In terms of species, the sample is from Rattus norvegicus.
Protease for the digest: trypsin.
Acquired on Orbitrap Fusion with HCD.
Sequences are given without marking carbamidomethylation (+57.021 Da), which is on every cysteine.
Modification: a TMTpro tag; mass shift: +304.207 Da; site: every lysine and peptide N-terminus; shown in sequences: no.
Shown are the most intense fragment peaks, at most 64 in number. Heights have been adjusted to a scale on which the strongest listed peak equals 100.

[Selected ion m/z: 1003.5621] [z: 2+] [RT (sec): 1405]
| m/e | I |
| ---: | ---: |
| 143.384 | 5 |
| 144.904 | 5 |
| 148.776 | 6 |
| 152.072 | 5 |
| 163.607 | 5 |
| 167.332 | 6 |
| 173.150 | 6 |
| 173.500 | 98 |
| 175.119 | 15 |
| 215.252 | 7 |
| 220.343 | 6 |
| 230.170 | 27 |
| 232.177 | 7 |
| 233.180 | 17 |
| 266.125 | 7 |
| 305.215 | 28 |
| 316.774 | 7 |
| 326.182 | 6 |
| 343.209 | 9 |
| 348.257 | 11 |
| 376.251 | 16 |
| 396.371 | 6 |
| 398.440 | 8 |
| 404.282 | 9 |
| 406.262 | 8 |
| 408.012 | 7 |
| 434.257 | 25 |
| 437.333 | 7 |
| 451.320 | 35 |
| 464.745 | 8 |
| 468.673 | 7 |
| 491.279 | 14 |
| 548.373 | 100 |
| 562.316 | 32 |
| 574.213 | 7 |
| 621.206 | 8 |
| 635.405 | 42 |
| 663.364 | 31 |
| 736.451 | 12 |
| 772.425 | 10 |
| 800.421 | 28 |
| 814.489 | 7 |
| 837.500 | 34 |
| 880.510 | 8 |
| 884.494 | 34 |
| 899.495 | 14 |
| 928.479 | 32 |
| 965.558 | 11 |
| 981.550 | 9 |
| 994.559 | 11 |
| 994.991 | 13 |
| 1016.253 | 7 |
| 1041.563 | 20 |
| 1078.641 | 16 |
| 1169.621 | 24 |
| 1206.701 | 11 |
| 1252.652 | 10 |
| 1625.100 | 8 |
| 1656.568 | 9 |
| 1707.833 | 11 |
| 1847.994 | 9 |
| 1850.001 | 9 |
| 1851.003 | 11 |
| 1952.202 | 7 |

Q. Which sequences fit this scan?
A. EGATHQLQTTSPK
Probability: 99%
Could also be: none found

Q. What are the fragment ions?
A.
266.125	int. HQ
305.215	intact tag
406.262	a(1)
434.257	b(1)
451.320	y(1)
464.745	b(6)++
491.279	b(2)
548.373	y(2)
562.316	b(3)
635.405	y(3)
663.364	b(4)
736.451	y(4)
772.425	a(5)
800.421	b(5)
837.500	y(5)
928.479	b(6)
965.558	y(6)
994.559	prec-H2O++
1041.563	b(7)
1078.641	y(7)
1169.621	b(8)
1206.701	y(8)
1252.652	b(9)-H2O

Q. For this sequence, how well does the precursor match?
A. Compared with the calculated m/z (1003.5618), the error amounts to +0.3 ppm.

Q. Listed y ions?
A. y1, y2, y3, y4, y5, y6, y7 and y8.

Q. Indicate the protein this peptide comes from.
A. RNA binding motif protein 26 (Rbm26, D3ZRC3), residues 616 to 628; the same sequence is also encoded elsewhere (other genes: 1).